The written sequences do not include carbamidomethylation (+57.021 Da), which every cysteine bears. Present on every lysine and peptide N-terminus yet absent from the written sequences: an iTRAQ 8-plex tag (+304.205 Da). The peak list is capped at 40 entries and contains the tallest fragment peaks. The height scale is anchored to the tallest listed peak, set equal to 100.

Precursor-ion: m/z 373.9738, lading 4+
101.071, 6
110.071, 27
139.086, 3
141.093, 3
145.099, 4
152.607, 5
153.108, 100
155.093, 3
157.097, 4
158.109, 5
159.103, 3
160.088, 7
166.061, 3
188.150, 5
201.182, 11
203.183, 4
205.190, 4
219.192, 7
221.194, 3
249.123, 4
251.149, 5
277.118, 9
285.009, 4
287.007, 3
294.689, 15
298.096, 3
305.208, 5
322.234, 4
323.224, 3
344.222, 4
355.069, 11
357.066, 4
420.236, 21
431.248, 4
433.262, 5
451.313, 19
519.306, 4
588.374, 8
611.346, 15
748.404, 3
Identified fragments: 110.07: immonium H, 420.24: b(1), 451.31: y(1), 611.35: y(2), 305.21: whole tag, 519.31: b(2), 431.25: y(4)++, 748.40: y(3)
Proposed peptide: DVLIHCK [50%]; alternatively DVLLHCK [50%]
The sequence fits with Ile and with Leu.
Precursor neutral mass: 1491.866 Da

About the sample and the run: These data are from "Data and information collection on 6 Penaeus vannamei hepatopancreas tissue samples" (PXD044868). Sample origin: Penaeus vannamei. Conditions of this sample: material: hepatopancreas; treatment: white spot syndrome virus infection; time: 12 h post infection. Enzyme used for proteolysis: trypsin. Recorded on Q Exactive HF.